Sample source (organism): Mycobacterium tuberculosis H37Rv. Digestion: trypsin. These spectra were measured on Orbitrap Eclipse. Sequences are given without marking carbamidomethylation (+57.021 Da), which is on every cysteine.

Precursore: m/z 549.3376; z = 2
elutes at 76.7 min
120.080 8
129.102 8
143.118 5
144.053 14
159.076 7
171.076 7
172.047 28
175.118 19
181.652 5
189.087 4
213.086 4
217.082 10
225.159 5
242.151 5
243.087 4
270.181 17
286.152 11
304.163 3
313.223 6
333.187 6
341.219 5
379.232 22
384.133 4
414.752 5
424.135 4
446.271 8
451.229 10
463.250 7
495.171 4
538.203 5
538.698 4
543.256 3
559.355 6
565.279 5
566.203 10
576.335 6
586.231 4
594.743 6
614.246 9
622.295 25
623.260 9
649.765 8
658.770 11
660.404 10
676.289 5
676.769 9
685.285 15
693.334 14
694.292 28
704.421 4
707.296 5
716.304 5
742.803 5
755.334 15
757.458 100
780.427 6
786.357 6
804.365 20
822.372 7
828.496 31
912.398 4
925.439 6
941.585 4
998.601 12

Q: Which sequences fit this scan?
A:
1) VGIAPTLIGTR, 0.99

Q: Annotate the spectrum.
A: y7 = 757.458, y8 = 828.496, y7++ = 379.232, y1 = 175.118, b3 = 270.181, y10 = 998.601, y6 = 660.404, a2 = 129.102, y4 = 446.271, y5 = 559.355, y3 = 333.187, a4 = 313.223, b4 = 341.219, internal GIA = 242.151, y8++ = 414.752, y9 = 941.585

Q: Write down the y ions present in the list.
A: y1, y3, y4, y5, y6, y7, y8, y9 and y10.

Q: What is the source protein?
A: Uncharacterized protein (Rv3647c, I6Y469), residues 145 to 155.

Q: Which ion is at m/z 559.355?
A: You are looking at y5 at m/z 559.355, which corresponds to the last 5 residues (LIGTR), charge 1+.